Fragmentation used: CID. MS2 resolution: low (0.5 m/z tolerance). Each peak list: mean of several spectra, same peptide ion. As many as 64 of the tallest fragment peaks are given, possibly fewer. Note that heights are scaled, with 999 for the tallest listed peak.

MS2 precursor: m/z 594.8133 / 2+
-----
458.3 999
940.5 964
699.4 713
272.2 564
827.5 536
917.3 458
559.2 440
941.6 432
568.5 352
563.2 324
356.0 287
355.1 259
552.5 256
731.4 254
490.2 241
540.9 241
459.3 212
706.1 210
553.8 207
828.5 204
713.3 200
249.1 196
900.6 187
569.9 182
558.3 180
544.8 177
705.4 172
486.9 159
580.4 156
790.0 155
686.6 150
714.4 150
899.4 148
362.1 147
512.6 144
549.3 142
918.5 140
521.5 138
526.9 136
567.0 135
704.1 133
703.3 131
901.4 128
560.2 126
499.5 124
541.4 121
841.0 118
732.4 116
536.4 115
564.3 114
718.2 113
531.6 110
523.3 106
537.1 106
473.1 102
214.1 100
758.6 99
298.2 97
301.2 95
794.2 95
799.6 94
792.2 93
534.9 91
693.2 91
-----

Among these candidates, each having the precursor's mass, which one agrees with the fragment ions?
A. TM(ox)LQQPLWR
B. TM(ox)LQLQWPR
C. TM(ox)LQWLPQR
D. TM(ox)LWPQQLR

B = TM(ox)LQLQWPR.

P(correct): 0.99
Assigned peaks:
y2	272.2
y3	458.3
y5	699.4
y6	827.5
y7	940.5
b2	249.1
b3	362.1
b4	490.2
b6	731.4
y3 isotope	459.3
b6 isotope	732.4
y6 isotope	828.5
y7 isotope	941.6